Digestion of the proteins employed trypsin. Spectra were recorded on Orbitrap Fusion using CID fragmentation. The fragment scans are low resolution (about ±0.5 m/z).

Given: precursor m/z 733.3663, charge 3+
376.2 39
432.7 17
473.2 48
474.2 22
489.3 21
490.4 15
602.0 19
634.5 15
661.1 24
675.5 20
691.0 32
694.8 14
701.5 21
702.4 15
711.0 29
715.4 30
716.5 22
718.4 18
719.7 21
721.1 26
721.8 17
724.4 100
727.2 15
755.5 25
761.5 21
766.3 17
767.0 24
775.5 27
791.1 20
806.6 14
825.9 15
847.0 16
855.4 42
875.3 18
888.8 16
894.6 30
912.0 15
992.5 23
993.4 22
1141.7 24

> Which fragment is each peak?
376.2 [y1 +K(+229.16)] | 489.3 [y2 +L] | 432.7 [y5++ +NNM(+15.99)] | 775.5 [y11++] | 825.9 [y12++ +T] | 875.3 [y13++ +V] | 992.5 [b9] | 855.4 [b15++] | 912.0 [b16++ +L]

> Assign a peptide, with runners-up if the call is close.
{"TFAEVTDLDNEVNNM(+15.99)LK(+229.16)": 0.99}